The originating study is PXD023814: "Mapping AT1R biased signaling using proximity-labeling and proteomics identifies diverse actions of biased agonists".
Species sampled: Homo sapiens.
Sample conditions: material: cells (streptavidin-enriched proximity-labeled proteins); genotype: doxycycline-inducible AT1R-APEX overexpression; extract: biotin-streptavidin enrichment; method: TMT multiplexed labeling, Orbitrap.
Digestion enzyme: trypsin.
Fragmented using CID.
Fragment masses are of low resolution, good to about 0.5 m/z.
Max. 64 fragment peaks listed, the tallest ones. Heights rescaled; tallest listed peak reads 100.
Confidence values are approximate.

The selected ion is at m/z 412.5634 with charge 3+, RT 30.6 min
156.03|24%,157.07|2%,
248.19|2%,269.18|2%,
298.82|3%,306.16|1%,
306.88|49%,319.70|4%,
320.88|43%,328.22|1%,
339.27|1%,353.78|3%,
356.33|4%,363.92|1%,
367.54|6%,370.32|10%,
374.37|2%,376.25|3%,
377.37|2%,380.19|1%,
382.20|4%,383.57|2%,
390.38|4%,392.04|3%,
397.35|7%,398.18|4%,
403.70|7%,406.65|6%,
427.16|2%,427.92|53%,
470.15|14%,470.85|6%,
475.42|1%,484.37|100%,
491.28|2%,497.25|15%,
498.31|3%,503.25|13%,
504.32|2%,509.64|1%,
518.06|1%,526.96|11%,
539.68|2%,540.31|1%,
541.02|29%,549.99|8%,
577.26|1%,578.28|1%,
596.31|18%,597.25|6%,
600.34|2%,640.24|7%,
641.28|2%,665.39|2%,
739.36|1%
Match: [TMT6plex]-C[Carbamidomethyl]LHVDLLH
Est. probability: 99%
Also possible: none found
Calculated monoisotopic mass: 1234.6695 Da; Mass error: -0.9 ppm; Matched intensity: 66%; Cleavages seen: 6 of 7; From protein: Multidrug resistance-associated protein 1 (ABCC1, P33527); Position in protein: 1047-1054; Taxon: Homo sapiens; Observed mass: 1234.668 Da; Specificity: one end was not made by the enzyme
Identified fragments: y_1 (156.03), y_2 (269.18), y_5++ (298.82), b_3++ (320.88), b_4++ (370.32), y_3 (382.20), b_5++ (427.92), b_6++ (484.37), y_4 (497.25), y_4 isotope (498.31), b_2 (503.25), b_2 isotope (504.32), b_7++ (541.02), y_5 (596.31), y_5 isotope (597.25), b_3 (640.24), b_3 isotope (641.28)